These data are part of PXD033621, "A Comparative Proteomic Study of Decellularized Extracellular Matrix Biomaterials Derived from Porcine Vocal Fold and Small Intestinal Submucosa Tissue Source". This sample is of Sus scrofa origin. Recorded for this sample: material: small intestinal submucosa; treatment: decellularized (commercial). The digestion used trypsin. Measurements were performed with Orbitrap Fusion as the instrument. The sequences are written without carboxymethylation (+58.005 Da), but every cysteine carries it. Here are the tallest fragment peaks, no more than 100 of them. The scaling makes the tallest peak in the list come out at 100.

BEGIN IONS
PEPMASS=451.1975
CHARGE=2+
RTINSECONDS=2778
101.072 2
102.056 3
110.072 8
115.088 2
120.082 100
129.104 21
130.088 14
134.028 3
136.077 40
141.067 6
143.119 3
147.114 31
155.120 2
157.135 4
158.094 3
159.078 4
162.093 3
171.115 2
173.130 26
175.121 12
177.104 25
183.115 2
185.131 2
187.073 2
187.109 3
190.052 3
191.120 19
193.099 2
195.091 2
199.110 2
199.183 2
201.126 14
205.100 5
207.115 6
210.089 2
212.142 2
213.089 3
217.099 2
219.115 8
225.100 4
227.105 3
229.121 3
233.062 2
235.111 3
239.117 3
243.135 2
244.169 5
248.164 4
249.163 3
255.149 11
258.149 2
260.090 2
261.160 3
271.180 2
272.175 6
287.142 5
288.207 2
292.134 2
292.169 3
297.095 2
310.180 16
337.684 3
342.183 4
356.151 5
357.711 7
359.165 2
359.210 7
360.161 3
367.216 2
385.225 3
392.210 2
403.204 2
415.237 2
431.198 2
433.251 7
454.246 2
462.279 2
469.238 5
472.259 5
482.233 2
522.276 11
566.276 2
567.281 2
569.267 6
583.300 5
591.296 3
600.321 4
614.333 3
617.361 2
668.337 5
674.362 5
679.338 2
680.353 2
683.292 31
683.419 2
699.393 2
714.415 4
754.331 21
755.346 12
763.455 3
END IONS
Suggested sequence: FACYSPR
Posterior probability: 0.99
Monoisotopic mass: 900.3800 Da | Precursor mass error: +0.5 ppm | Share of listed intensity explained: 41% | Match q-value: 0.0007
Assignments:
ion	m/z
Imm-F	120.082
Imm-Y	136.077
y1-NH3	158.094
y1	175.121
a2	191.120
b2	219.115
int. AC	233.062
y2-NH3	255.149
y2	272.175
y3-NH3	342.183
y3	359.210
y4	522.276
y5	683.292
y6	754.331